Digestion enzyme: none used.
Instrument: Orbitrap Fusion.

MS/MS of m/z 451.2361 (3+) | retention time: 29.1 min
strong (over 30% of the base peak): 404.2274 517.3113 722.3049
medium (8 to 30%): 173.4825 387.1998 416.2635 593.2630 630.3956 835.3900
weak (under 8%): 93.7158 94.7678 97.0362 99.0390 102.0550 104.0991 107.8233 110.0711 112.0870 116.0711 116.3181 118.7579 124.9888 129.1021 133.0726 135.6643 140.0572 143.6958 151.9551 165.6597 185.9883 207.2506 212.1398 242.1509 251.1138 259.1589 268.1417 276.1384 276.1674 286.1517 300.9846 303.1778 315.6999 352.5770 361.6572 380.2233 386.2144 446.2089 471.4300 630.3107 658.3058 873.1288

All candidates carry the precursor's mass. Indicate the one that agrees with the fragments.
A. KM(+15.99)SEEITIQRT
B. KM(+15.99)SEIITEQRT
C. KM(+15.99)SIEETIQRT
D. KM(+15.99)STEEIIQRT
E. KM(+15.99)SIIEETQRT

D fits best.

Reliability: near certain
Ions assigned:
517.3113 → y4
722.3049 → b6
404.2274 → y3
835.3900 → b7
630.3956 → y5
593.2630 → b5
387.1998 → y3-NH3
102.0550 → y1-H2O
658.3058 → b6-CH4SO
276.1674 → y2
259.1589 → y4++
212.1398 → b2-CH4SO
361.6572 → b6++
380.2233 → y6++
276.1384 → b2
315.6999 → y5++
446.2089 → b4-H2O
242.1509 → internal-IQ
386.2144 → y3-H2O
112.0870 → imm. R-NH3